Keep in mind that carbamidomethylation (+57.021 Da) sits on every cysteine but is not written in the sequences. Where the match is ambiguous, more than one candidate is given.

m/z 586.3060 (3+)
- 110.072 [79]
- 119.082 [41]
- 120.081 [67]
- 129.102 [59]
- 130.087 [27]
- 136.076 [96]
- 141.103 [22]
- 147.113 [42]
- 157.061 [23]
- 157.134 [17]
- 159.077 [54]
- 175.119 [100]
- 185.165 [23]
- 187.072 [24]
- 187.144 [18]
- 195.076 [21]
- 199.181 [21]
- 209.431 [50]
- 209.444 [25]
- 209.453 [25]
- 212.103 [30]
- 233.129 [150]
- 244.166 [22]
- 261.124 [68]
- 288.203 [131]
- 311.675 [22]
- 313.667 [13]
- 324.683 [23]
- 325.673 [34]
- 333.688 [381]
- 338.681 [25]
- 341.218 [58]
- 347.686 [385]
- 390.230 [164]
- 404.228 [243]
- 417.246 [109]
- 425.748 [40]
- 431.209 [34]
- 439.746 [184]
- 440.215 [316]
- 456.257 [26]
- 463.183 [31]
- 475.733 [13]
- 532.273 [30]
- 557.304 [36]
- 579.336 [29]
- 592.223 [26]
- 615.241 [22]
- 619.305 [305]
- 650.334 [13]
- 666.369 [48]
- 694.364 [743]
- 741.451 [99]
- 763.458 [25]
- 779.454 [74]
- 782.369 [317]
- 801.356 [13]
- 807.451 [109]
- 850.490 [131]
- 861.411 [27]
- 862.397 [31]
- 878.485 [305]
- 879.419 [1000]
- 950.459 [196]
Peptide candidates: {"DALRTHLAPYSDELR": 0.99}
Modifications: none; Chemical formula: C76H121N23O25; Calculated mass: 1755.8904 Da; Precursor error: +3.3 ppm; Share of listed intensity explained: 79%
Ions assigned: y7 (879.419), b6 (694.364), b6++ (347.686), y6 (782.369), y7++ (440.215), b8 (878.485), y5 (619.305), b7++ (404.228), y8 (950.459), b8++ (439.746), internal-PY-CO (233.129), a8 (850.490), y2 (288.203), b7 (807.451), y3 (417.246), y1 (175.119), imm. Y (136.076), imm. H (110.072), a7 (779.454), internal-PY (261.124), a2 (159.077), a6 (666.369), b5 (557.304), y7-H2O++ (431.209), y7-NH3 (862.397), internal-PYSD (463.183), y4 (532.273), y7-H2O (861.411), b4 (456.257), internal-PYSDE (592.223), b6-H2O++ (338.681), b2 (187.072), y8++ (475.733)

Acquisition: The sample comes from Homo sapiens. Recorded for this sample: material: stimulated saliva; extract: LysC and trypsin digest; method: nano-LC C18 reversed phase, Q Exactive HF, top12 DDA HCD. Tandem mass spectra were obtained by HCD.